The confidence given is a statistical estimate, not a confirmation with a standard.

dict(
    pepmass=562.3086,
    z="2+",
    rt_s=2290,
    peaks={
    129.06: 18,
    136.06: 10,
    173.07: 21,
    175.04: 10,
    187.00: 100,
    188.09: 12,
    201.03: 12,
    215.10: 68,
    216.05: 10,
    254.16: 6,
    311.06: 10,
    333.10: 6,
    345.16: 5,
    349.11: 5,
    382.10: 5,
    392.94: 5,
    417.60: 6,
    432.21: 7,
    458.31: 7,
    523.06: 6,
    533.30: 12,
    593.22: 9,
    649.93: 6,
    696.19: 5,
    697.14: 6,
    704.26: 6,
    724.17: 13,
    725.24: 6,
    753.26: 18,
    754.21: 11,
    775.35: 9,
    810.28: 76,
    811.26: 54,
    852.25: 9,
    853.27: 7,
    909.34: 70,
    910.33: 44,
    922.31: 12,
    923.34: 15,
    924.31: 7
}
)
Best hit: TLVGGYTVTGR
Match probability: 99%
Chemical formula: C49H82N14O16; Error: -0.6 ppm; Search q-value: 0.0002; Precursor neutral mass: 1122.603 Da; Order not fixed by the main ion series: T1-L2, T9-G10
What each peak is:
a2 187.00
y8 810.28
y9 909.34
b2 215.10
y9+i 910.33
y7 753.26
y5 533.30
y7+i 754.21
immonium Y 136.06
y1 175.04
y4 432.21
y3 333.10
y6^2 349.11
y6 696.19

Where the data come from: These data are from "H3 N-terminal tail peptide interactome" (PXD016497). In terms of species, the sample is from Xenopus laevis. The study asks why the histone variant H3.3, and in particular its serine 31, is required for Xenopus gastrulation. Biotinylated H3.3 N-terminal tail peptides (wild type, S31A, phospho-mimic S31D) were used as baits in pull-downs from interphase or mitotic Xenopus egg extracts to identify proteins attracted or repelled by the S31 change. Recorded for this sample: material: egg extract; extract: biotinylated H3.3 N-terminal tail peptide pull-down, streptavidin beads. The proteins had been digested by trypsin. Note that the data were acquired on Orbitrap Fusion with HCD fragmentation. Fragment masses are of low resolution, good to about 0.5 m/z.